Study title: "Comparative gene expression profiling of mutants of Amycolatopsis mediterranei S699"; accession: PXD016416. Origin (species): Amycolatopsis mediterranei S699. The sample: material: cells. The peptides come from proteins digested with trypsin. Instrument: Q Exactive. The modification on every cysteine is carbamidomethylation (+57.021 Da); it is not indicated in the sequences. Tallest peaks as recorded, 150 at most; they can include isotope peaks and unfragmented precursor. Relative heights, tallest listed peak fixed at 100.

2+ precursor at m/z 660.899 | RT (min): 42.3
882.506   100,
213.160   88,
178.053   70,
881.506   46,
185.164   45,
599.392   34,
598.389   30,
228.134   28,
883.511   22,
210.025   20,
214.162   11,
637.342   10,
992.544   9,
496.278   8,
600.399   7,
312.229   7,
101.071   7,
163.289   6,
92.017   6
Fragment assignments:
mz,ion
598.389,y6
881.506,y9
213.160,b2
312.229,b3
992.544,y10-NH3
496.278,y10-H2O^2+
185.164,a2
228.134,VQ internal
101.071,Imm-Q
214.162,b2 isotope
Peptide: VLVQPADPAALVK - 90%
Elemental formula: C61H105N15O17
Monoisotopic mass: 1319.7813 Da
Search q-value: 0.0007
Taxon: Amycolatopsis mediterranei
Measured neutral mass: 1319.783 Da
Residues the ladder does not order: V1-L2, P5-D7, P8-K13